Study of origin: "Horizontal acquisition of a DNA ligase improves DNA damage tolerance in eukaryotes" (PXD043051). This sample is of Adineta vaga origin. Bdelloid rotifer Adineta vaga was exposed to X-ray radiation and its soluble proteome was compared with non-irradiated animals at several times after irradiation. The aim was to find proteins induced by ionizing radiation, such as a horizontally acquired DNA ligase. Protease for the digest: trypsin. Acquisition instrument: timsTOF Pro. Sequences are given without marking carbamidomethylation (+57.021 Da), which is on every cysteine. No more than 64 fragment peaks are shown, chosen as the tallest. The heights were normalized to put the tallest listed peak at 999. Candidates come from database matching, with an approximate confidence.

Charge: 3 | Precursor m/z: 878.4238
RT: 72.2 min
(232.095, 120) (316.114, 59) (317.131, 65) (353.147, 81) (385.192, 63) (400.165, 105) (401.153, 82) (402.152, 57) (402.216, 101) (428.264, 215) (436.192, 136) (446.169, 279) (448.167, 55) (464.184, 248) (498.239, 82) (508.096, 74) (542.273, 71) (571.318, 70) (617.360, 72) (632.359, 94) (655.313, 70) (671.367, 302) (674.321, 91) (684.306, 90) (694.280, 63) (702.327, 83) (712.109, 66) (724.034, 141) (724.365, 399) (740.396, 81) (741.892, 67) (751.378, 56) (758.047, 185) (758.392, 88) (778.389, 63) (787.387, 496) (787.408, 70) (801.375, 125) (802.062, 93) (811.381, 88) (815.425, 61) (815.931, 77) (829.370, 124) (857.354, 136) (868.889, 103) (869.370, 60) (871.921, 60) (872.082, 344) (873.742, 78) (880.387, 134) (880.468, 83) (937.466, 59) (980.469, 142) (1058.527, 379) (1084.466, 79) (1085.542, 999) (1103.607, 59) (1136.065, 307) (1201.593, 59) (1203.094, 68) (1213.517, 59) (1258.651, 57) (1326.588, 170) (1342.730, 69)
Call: SGSMTPLSCYAHPFELTHLESLR (highly likely)
PTMs: only the fixed ones
Intensity explained: 30%
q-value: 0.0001
Assignments: 617.360: y5+ | 671.367: y11++ | 980.469: y16++ | 1085.542: y18++ | 1136.065: y19++ | 1201.593: y20++ | 232.095: b3+ | 464.184: b5+ | 674.321: b7+ | 446.169: b5-H2O+